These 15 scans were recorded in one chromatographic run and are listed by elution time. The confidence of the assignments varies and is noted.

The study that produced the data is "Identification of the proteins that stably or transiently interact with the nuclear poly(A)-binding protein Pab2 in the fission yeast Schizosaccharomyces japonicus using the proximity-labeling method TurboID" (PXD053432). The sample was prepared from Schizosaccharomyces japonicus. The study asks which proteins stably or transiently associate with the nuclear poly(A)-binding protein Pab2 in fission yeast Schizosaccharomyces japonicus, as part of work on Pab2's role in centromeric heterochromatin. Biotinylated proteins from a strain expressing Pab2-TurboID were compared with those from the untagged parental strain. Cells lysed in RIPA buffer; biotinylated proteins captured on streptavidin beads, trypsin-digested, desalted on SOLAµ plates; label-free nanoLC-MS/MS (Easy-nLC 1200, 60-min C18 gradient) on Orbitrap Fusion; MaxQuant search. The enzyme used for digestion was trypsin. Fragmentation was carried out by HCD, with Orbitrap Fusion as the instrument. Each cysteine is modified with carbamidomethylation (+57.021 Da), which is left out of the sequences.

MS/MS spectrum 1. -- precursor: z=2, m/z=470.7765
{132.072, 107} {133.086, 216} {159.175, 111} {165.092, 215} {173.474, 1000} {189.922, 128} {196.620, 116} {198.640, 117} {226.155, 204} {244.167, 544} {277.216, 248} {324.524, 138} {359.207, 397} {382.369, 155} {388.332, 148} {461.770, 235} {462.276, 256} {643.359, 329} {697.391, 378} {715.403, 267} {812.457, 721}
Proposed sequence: KPTATPTPK
Match probability: 90%
Precursor error: -0.5 ppm
Bond coverage: 3 of 8
Ions assigned: [(226.155, "b2"), (244.167, "y2"), (461.770, "precursor-H2O++"), (462.276, "precursor-H2O++ isotope"), (697.391, "b7"), (715.403, "y7"), (812.457, "y8")]

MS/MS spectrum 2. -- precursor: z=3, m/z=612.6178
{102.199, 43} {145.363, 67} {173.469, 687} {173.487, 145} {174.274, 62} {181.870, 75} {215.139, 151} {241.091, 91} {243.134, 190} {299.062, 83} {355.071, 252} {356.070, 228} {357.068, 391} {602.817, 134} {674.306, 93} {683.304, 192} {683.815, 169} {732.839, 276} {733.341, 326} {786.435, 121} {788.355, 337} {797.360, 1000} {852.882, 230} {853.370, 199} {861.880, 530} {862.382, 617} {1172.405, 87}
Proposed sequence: IEEVEDESEKKDEEK
Match probability: 90%
Precursor error: -0.2 ppm
Bond coverage: 4 of 14
Source protein: Hsp90-like protein (hsp90, B6JYK3)
Position in protein: 237-251
Ions assigned: [(215.139, "a2"), (243.134, "b2"), (683.304, "y11++"), (732.839, "y12++"), (733.341, "y12++ isotope"), (788.355, "y13-H2O++"), (797.360, "y13++"), (852.882, "y14-H2O++"), (853.370, "y14-NH3++"), (861.880, "y14++"), (862.382, "y14++ isotope")]

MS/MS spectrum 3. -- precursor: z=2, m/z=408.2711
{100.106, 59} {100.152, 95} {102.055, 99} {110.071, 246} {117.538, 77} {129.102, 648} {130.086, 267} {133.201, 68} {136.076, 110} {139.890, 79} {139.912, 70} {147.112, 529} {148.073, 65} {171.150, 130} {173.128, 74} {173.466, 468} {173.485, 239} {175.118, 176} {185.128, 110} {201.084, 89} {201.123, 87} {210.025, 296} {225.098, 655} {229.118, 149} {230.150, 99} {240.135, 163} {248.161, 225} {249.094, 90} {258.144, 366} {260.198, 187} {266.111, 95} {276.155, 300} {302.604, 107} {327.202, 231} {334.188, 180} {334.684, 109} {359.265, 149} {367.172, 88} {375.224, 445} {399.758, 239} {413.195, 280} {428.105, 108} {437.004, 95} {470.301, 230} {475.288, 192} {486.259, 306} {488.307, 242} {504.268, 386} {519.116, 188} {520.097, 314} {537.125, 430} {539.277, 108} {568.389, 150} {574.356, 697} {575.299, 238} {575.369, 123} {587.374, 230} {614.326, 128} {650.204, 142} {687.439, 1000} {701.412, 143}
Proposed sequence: KLVNITK
Match probability: 98%
Precursor error: +0.0 ppm
Bond coverage: 5 of 6
Source protein: Hsp90-like protein (hsp90, B6JYK3)
Position in protein: 516-522
Ions assigned: [(129.102, "y1-H2O"), (130.086, "y1-NH3"), (147.112, "y1"), (230.150, "y2-H2O"), (248.161, "y2"), (327.202, "internal LVN"), (399.758, "precursor-NH3++"), (475.288, "y4"), (574.356, "y5"), (687.439, "y6")]

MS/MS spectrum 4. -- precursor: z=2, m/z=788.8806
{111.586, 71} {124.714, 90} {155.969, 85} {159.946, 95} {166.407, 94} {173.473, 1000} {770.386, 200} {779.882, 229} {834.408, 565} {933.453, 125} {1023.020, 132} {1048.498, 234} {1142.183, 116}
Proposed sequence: QEATVDVPSQEM[+15.9949]VK
Match probability: 60%
Ions assigned: [(779.882, "precursor-H2O++"), (834.408, "y7"), (933.453, "y8"), (1048.498, "y9")]

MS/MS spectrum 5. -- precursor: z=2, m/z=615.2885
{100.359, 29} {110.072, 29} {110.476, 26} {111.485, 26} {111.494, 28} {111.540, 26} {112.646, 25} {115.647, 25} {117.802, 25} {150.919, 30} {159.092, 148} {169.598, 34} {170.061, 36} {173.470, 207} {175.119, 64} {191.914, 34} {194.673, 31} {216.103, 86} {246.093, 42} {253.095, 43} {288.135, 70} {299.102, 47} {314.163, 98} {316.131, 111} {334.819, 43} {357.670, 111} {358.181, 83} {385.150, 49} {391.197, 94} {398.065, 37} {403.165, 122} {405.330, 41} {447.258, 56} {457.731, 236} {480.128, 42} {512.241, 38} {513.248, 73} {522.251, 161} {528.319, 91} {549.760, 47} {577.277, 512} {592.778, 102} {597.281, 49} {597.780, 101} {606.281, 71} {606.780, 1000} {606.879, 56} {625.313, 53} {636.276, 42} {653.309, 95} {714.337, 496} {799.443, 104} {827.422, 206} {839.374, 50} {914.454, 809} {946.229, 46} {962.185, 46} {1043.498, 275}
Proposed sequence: WESLHWSER
Match probability: 99%
Precursor error: -0.1 ppm
Bond coverage: 7 of 8
Source protein: Multifunctional fusion protein (put2, B6K1X2)
Position in protein: 97-105
Ions assigned: [(110.072, "immonium H"), (159.092, "immonium W"), (175.119, "y1"), (288.135, "a2"), (316.131, "b2"), (357.670, "y5++"), (385.150, "b3-H2O"), (391.197, "y3"), (403.165, "b3"), (457.731, "y7++"), (513.248, "y8-H2O++"), (522.251, "y8++"), (577.277, "y4"), (606.780, "precursor-NH3++"), (625.313, "a5"), (653.309, "b5"), (714.337, "y5"), (827.422, "y6"), (914.454, "y7"), (1043.498, "y8")]

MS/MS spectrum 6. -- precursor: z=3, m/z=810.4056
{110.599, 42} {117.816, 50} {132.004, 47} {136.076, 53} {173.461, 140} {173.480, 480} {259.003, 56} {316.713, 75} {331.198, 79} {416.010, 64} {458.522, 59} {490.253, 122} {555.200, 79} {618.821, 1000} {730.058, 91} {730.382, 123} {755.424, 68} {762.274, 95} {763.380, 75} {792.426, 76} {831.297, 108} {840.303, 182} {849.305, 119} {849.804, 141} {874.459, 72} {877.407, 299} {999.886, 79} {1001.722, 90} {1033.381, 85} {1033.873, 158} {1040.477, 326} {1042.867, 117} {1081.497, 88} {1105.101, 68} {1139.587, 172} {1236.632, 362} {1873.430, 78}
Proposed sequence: NGPAGAGAPAMANIPPASEVNQAAPR
Match probability: 60%
Ions assigned: [(618.821, "y12++"), (755.424, "y7"), (877.407, "b11-H2O"), (1139.587, "y11"), (1236.632, "y12")]

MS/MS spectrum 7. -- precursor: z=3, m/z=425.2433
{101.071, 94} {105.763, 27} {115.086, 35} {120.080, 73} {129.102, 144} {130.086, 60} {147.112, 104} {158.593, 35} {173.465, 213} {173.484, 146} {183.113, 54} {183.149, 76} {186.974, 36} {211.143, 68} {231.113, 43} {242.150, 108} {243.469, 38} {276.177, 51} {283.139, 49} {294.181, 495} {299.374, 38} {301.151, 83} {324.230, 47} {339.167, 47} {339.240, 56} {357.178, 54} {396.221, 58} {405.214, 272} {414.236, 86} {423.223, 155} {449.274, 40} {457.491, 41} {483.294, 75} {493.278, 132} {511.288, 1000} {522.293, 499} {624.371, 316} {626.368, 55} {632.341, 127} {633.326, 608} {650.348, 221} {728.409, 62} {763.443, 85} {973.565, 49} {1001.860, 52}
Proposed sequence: DGKPLLQVEFK
Match probability: 99%
Precursor error: +0.2 ppm
Bond coverage: 7 of 10
Source protein: Heat shock protein S (SJAG_01186, B6JZZ7)
Position in protein: 96-106
Ions assigned: [(101.071, "immonium Q"), (120.080, "immonium F"), (129.102, "y1-H2O"), (130.086, "y1-NH3"), (147.112, "y1"), (183.149, "internal PL-CO"), (211.143, "internal PL"), (242.150, "internal LQ"), (283.139, "b3-H2O"), (294.181, "y2"), (301.151, "b3"), (324.230, "internal PLL"), (339.167, "internal QVE-H2O"), (339.240, "internal KPL"), (357.178, "internal QVE"), (405.214, "y3-H2O"), (423.223, "y3"), (483.294, "a5"), (493.278, "b5-H2O"), (511.288, "b5"), (522.293, "y4"), (624.371, "b6"), (632.341, "y5-H2O"), (633.326, "y5-NH3"), (650.348, "y5"), (763.443, "y6"), (973.565, "y8")]

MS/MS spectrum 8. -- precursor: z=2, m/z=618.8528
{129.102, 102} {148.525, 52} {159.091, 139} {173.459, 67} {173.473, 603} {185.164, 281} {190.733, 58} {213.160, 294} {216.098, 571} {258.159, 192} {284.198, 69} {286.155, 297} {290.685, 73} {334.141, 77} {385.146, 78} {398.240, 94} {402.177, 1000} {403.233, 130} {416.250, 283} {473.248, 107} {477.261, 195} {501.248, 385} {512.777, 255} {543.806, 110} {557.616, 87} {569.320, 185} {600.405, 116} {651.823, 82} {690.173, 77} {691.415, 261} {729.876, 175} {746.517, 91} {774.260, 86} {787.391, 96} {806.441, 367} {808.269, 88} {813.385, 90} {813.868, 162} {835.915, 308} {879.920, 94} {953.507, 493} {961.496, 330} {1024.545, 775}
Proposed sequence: VLAFDFKPTAK
Match probability: 99%
Precursor error: -0.3 ppm
Bond coverage: 6 of 10
Source protein: IMPcyclohydrolase/phosphoribosylaminoimidazoleca rboxamideformyltransferase (ade10, B6K7H0)
Position in protein: 465-475
Ions assigned: [(129.102, "y1-H2O"), (185.164, "a2"), (213.160, "b2"), (284.198, "b3"), (334.141, "internal AFD"), (398.240, "y4-H2O"), (416.250, "y4"), (477.261, "y8++"), (512.777, "y9++"), (569.320, "y10++"), (691.415, "y6"), (806.441, "y7"), (953.507, "y8"), (1024.545, "y9")]

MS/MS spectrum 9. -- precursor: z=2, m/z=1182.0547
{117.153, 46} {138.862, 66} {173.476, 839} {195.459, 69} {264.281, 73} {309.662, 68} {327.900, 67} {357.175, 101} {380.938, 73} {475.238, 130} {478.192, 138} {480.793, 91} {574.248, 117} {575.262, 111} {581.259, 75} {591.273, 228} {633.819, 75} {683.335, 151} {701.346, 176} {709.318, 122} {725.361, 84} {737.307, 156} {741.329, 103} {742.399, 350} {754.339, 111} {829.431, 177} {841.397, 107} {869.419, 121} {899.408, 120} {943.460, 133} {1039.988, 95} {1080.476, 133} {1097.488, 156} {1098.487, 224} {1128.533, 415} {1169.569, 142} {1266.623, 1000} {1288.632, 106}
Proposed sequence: YANELYSQQPPENSPGIWNR
Match probability: 90%
Precursor error: -1.3 ppm
Bond coverage: 8 of 19
Source protein: Multifunctional fusion protein (put2, B6K1X2)
Position in protein: 157-176
Ions assigned: [(357.175, "internal NEL"), (475.238, "y3"), (478.192, "b4"), (574.248, "b5-NH3"), (591.273, "b5"), (633.819, "y11++"), (737.307, "b6-NH3"), (742.399, "y6"), (754.339, "b6"), (829.431, "y7"), (1097.488, "b9"), (1169.569, "y10"), (1266.623, "y11")]

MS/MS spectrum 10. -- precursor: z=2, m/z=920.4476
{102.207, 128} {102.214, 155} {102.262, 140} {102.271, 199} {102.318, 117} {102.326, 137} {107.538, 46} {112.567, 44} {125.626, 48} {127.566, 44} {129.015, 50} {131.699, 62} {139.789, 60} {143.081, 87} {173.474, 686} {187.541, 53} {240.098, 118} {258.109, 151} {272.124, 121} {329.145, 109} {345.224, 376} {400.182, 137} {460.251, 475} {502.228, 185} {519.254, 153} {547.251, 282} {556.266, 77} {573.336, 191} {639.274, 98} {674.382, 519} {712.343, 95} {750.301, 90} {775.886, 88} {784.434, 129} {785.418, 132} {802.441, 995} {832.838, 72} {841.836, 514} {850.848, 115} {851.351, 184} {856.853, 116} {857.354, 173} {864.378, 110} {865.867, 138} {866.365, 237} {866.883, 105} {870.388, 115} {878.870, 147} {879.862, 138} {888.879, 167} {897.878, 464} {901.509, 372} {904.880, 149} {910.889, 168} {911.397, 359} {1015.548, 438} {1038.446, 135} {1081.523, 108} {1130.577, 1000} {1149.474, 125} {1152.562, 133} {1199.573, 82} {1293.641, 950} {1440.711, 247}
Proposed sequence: AAEQFYDNVQTIDGLR
Match probability: 99%
Precursor error: +0.4 ppm
Bond coverage: 12 of 15
Source protein: RNA-binding protein (rmn1, B6K5G4)
Position in protein: 545-560
Ions assigned: [(143.081, "b2"), (240.098, "internal EQ-H2O"), (258.109, "internal EQ"), (272.124, "b3"), (329.145, "internal AEQ"), (345.224, "y3"), (400.182, "b4"), (460.251, "y4"), (519.254, "a5"), (547.251, "b5"), (573.336, "y5"), (674.382, "y6"), (712.343, "y12-NH3++"), (775.886, "y13-H2O++"), (784.434, "y7-H2O"), (785.418, "y7-NH3"), (802.441, "y7"), (901.509, "y8"), (1015.548, "y9"), (1038.446, "b9"), (1130.577, "y10"), (1149.474, "b10-NH3"), (1293.641, "y11"), (1440.711, "y12")]

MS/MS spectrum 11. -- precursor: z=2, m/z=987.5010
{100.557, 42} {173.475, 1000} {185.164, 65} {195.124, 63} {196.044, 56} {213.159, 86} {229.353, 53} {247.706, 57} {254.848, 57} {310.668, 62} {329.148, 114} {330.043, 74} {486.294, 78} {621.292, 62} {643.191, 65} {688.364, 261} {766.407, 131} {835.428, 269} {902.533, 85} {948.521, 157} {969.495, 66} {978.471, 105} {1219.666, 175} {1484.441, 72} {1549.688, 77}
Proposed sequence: NVDNPSGAGTIIFPDTISR
Match probability: 90%
Precursor error: +1.0 ppm
Bond coverage: 6 of 18
Source protein: Aspartokinase (hom3, B6JWV6)
Position in protein: 309-327
Ions assigned: [(329.148, "b3"), (688.364, "y6"), (766.407, "y15++"), (835.428, "y7"), (948.521, "y8"), (1219.666, "y11")]

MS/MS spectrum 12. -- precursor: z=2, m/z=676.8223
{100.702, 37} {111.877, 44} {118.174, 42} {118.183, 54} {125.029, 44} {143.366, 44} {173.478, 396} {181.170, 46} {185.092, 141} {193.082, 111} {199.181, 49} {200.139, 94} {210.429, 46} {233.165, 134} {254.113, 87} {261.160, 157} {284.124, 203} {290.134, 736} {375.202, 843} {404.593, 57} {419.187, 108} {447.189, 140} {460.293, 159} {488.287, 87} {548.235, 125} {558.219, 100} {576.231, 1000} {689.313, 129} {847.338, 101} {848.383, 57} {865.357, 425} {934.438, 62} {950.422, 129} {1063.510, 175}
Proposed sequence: IFNIPADYEPSS
Match probability: 90%
Precursor error: +0.3 ppm
Bond coverage: 5 of 11
Source protein: Nucleotide-sugar phosphatase (SJAG_04579, B6K773)
Position in protein: 290-301
Ions assigned: [(185.092, "internal PS"), (193.082, "y2"), (233.165, "a2"), (261.160, "b2"), (284.124, "internal PAD"), (290.134, "y3"), (375.202, "b3"), (447.189, "internal PADY"), (460.293, "a4"), (488.287, "b4"), (576.231, "internal PADYE"), (865.357, "y8"), (1063.510, "b9")]

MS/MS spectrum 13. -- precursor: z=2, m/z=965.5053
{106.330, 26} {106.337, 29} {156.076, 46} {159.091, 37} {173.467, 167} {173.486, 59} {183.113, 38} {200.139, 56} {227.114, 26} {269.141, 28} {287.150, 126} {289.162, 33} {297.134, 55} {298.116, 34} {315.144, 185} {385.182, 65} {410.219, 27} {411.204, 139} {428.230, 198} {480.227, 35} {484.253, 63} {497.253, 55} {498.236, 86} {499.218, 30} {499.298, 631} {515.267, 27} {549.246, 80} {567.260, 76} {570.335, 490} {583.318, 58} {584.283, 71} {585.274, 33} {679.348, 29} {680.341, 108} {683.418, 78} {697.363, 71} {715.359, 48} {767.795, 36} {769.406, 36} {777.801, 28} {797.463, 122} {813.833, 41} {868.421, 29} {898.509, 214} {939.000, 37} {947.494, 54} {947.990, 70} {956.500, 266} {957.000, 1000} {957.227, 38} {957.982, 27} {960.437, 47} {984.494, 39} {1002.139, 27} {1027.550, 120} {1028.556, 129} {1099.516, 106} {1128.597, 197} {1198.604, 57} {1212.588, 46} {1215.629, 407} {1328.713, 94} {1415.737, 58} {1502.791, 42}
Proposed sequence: QWLSSLSTETNIAPINR
Match probability: 99%
Precursor error: +0.2 ppm
Bond coverage: 13 of 16
Source protein: Pyruvate kinase (pyk1, B6K173)
Position in protein: 10-26
Ions assigned: [(159.091, "immonium W"), (287.150, "a2"), (289.162, "y2"), (297.134, "b2-H2O"), (298.116, "b2-NH3"), (315.144, "b2"), (410.219, "b3-H2O"), (411.204, "b3-NH3"), (428.230, "b3"), (497.253, "b4-H2O"), (498.236, "b4-NH3"), (499.298, "y4"), (515.267, "b4"), (570.335, "y5"), (584.283, "b5-H2O"), (683.418, "y6"), (697.363, "b6-H2O"), (797.463, "y7"), (898.509, "y8"), (956.500, "precursor-H2O++"), (957.000, "precursor-NH3++"), (1027.550, "y9"), (1028.556, "y9 isotope"), (1128.597, "y10"), (1198.604, "y11-NH3"), (1215.629, "y11"), (1328.713, "y12"), (1415.737, "y13"), (1502.791, "y14")]

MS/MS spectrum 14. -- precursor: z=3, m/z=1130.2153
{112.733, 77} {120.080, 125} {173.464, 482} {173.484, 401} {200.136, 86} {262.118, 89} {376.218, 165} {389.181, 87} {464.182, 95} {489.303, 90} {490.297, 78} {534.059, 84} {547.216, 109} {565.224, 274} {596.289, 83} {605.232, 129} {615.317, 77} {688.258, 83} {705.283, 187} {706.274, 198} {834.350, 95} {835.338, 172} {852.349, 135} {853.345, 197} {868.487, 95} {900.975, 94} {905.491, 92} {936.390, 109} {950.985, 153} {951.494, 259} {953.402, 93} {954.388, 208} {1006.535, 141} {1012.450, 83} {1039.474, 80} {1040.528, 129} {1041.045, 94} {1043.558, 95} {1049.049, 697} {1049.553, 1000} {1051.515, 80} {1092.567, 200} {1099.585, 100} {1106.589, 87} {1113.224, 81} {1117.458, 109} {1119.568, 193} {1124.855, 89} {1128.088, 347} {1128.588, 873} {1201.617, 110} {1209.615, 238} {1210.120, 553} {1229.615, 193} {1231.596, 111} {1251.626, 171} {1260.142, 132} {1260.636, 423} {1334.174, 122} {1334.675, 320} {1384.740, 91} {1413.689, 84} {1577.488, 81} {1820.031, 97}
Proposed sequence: SDFNTGTFTYGTPVTNTIELHSTWTQIGTAK
Match probability: 90%
Precursor error: -0.5 ppm
Bond coverage: 12 of 30
Source protein: Pyruvate decarboxylase (SJAG_04842, B6K7W8)
Position in protein: 294-324
Ions assigned: [(120.080, "immonium F"), (376.218, "y4"), (389.181, "internal TWT"), (464.182, "b4"), (489.303, "y5"), (547.216, "b5-H2O"), (565.224, "b5"), (615.317, "y11++"), (705.283, "b7-H2O"), (706.274, "b7-NH3"), (852.349, "b8-H2O"), (853.345, "b8-NH3"), (950.985, "y17++"), (951.494, "y17++ isotope"), (953.402, "b9-H2O"), (954.388, "b9-NH3"), (1040.528, "y19-NH3++"), (1049.049, "y19++"), (1049.553, "y19++ isotope"), (1092.567, "y10"), (1099.585, "y20++"), (1117.458, "b10-NH3"), (1119.568, "y21-NH3++"), (1128.088, "y21++"), (1128.588, "y21++ isotope"), (1209.615, "y22++"), (1210.120, "y22++ isotope"), (1229.615, "y11"), (1251.626, "y23-NH3++"), (1260.142, "y23++")]

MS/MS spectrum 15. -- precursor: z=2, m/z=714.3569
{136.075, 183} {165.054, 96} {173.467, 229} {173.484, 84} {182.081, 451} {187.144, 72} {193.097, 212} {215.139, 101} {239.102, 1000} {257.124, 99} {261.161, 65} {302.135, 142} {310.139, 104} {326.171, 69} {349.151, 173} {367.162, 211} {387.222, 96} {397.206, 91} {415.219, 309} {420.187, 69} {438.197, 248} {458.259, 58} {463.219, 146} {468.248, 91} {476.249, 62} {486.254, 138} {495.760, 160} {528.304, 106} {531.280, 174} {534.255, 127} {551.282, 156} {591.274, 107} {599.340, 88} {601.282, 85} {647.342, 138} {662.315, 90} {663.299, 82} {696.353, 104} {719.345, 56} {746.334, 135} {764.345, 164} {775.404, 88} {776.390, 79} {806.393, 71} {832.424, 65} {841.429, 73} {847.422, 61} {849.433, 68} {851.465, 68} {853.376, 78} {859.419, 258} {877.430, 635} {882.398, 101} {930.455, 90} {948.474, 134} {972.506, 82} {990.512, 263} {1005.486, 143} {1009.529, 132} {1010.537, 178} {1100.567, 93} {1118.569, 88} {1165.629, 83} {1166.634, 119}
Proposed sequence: ITEALADYLAGAGY
Match probability: 99%
Precursor error: +0.9 ppm
Bond coverage: 10 of 13
Source protein: Profilin (cdc3, B6K8A4)
Position in protein: 114-127
Ions assigned: [(136.075, "immonium Y"), (182.081, "y1"), (187.144, "a2"), (215.139, "b2"), (239.102, "y2"), (257.124, "internal AGAG"), (302.135, "internal TEA"), (310.139, "y3"), (326.171, "b3-H2O"), (349.151, "y4-H2O"), (367.162, "y4"), (387.222, "a4"), (397.206, "b4-H2O"), (415.219, "b4"), (438.197, "y5"), (463.219, "internal LADY"), (528.304, "b5"), (551.282, "y6"), (599.340, "b6"), (696.353, "b7-H2O"), (849.433, "a8"), (859.419, "b8-H2O"), (877.430, "b8"), (882.398, "y9-H2O"), (972.506, "b9-H2O"), (990.512, "b9"), (1100.567, "b11-H2O"), (1118.569, "b11")]